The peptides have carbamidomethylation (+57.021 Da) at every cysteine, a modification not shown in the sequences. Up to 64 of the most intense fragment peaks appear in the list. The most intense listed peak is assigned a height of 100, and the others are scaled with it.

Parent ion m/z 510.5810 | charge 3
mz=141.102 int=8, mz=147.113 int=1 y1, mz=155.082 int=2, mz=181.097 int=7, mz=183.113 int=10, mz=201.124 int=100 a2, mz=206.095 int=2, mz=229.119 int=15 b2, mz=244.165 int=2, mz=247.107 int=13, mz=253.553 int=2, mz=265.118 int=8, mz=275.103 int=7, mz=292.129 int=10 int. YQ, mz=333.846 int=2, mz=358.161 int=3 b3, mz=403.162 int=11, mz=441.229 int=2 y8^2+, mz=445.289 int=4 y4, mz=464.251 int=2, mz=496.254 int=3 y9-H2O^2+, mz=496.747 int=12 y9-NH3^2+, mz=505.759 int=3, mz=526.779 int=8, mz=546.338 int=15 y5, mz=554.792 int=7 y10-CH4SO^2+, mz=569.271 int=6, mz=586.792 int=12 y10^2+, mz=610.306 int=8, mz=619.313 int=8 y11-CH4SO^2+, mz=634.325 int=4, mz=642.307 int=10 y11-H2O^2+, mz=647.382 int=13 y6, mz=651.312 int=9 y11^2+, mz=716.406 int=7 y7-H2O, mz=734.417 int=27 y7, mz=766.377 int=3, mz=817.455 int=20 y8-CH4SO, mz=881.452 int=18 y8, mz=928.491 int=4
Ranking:
  DLEYQM[+15.9949]STTARAK, very strong, 99%
Protein: Junction plakoglobin (Jup, Q02257)
Order not fixed by the main ion series: D1-L2, Y4-Q5, A10-A12

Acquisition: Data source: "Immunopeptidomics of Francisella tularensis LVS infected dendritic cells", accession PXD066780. The peptides under study were measured in the absence of a protease digestion step. The mass spectrometer used for acquisition was Q Exactive.